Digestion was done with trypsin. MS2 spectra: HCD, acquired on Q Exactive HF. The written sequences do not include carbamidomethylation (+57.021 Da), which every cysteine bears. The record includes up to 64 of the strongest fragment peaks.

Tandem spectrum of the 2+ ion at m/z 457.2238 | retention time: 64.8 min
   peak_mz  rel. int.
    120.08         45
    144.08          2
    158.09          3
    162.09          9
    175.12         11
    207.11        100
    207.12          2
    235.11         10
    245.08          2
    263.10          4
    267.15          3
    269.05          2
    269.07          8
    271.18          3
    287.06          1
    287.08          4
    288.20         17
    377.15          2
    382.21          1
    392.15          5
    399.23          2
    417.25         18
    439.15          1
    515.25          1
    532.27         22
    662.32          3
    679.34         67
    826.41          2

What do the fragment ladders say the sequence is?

Precursor record: m/z 457.2238 | charge 2+ | neutral mass 912.433 Da.

For the y series, read from the C-terminus and start from water plus a proton (19.018):
y1 175.12: +156.10 = R
y2 288.20: +113.08 = L/I
y3 417.25: +129.05 = E
y4 532.27: +115.02 = D
y5 679.34: +147.07 = F
y6 826.41: +147.07 = F
Remaining mass between the last y ion and MH+: 87.03 = S

The sequence assigned to this spectrum is SFFDELR, and its computed mass is 912.434 Da. The steps do not tell L from I, so the letters chosen there are not shown by the ladders.

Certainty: 0.99
Peak assignments: Imm-F 120.08, y(1)-NH3 158.09, y(1) 175.12, a(2) 207.11, b(2) 235.11, DE internal 245.08, FD internal 263.10, y(2)-NH3 271.18, y(2) 288.20, FDE internal 392.15, y(3)-H2O 399.23, y(3) 417.25, y(4)-NH3 515.25, y(4) 532.27, y(5)-NH3 662.32, y(5) 679.34, y(6) 826.41